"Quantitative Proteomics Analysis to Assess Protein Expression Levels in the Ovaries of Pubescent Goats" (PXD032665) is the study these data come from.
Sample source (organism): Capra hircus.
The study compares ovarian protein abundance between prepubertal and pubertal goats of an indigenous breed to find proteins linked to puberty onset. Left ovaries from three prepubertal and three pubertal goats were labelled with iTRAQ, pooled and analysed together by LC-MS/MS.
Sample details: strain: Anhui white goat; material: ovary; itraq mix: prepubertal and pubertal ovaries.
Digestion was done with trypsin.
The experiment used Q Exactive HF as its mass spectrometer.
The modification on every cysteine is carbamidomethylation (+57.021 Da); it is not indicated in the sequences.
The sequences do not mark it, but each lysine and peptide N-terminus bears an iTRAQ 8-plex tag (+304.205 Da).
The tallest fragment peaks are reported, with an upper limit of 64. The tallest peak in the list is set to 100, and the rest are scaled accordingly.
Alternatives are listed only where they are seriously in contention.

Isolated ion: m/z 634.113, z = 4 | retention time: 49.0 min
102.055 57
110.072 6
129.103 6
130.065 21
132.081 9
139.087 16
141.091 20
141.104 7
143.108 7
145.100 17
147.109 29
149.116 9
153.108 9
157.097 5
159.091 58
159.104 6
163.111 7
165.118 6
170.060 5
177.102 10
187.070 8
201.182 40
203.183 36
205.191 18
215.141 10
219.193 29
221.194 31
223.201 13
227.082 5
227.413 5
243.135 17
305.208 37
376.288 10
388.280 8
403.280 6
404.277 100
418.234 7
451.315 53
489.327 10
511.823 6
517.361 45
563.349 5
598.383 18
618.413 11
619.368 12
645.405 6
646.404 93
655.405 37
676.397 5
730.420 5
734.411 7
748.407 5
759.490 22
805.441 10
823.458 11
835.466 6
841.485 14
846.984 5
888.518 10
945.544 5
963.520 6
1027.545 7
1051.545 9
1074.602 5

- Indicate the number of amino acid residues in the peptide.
  A total of 14 residues.

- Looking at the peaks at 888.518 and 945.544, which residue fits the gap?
  Observed 57.026, residue mass 57.021, matched to glycine (G).

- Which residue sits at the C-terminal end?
  Lysine, symbol K.

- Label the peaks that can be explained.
  * 451.315 = y1
* 598.383 = y2
* 655.405 = y3
* 841.485 = y4
* 1027.545 = y6
* 730.420 = y7^2
* 823.458 = y9^2
* 404.277 = b1
* 517.361 = b2
* 646.404 = b3
* 759.490 = b4
* 888.518 = b5
* 945.544 = b6
* 1074.602 = b7
* 846.984 = b10^2
* 376.288 = a1
* 618.413 = a3
* 187.070 = EG internal
* 243.135 = LE internal
* 619.368 = GEK internal
* 748.407 = EGEK internal
* 805.441 = KGEW internal
* 102.055 = immonium E
* 159.091 = immonium W

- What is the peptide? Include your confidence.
  1. VLELEGEKGEWGFK, probability 99%

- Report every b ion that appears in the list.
  b1, b2, b3, b4, b5, b6, b7 and b10.